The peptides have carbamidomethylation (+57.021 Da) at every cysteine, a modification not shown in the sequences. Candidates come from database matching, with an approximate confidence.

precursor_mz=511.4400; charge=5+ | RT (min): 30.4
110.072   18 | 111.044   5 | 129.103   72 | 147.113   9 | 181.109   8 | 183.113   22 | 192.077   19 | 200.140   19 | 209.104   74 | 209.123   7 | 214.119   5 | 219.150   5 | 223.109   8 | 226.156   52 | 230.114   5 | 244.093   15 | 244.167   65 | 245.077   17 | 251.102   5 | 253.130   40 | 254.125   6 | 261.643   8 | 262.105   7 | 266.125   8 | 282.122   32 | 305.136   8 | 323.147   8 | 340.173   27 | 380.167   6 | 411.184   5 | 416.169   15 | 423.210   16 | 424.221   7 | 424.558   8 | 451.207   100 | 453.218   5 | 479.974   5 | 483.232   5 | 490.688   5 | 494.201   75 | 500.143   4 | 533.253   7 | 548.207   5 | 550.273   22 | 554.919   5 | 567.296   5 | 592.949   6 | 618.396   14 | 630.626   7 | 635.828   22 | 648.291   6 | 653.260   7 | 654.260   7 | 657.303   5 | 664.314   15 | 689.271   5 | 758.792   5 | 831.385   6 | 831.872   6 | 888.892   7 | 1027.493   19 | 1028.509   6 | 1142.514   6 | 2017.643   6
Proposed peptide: AHGGQVNLDM(ox)EDHRDEDFVKPK (0.90)
Elemental formula: C107H165N33O38S
Theoretical neutral mass: 2552.1714 Da
Precursor mass error: -3.0 ppm
Share of listed intensity explained: 57%
Bond coverage: 13 of 21
Protein match: NSFL1 cofactor p47 (NSFL1C, Q9UNZ2)
Protein positions: 226-247
Neutral mass: 2552.164 Da
Marked peaks:
110.072   18 imm. H | 111.044   5 n/a | 129.103   72 y(1)-H2O | 147.113   9 y(1) | 181.109   8 a(2) | 183.113   22 n/a | 192.077   19 n/a | 200.140   19 n/a | 209.104   74 b(2) | 209.123   7 n/a | 214.119   5 int VN | 219.150   5 n/a | 223.109   8 n/a | 226.156   52 y(2)-H2O | 230.114   5 n/a | 244.093   15 n/a | 244.167   65 y(2) | 245.077   17 int ED | 251.102   5 n/a | 253.130   40 n/a | 254.125   6 n/a | 261.643   8 n/a | 262.105   7 n/a | 266.125   8 b(3) | 282.122   32 n/a | 305.136   8 b(4)-H2O | 323.147   8 b(4) | 340.173   27 n/a | 380.167   6 int HGGQ | 411.184   5 n/a | 416.169   15 n/a | 423.210   16 a(5) | 424.221   7 y(10)+++ | 424.558   8 y(10)+++ isotope | 451.207   100 b(5) | 453.218   5 n/a | 479.974   5 n/a | 483.232   5 n/a | 490.688   5 n/a | 494.201   75 n/a | 500.143   4 n/a | 533.253   7 b(6)-NH3 | 548.207   5 n/a | 550.273   22 b(6) | 554.919   5 n/a | 567.296   5 y(9)++ | 592.949   6 n/a | 618.396   14 y(5) | 630.626   7 y(15)+++ | 635.828   22 y(10)++ | 648.291   6 n/a | 653.260   7 n/a | 654.260   7 n/a | 657.303   5 n/a | 664.314   15 b(7) | 689.271   5 n/a | 758.792   5 n/a | 831.385   6 y(13)++ | 831.872   6 n/a | 888.892   7 y(14)++ | 1027.493   19 n/a | 1028.509   6 n/a | 1142.514   6 n/a | 2017.643   6 n/a

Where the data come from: Sampled organism(s): Homo sapiens. Fragmentation technique: HCD.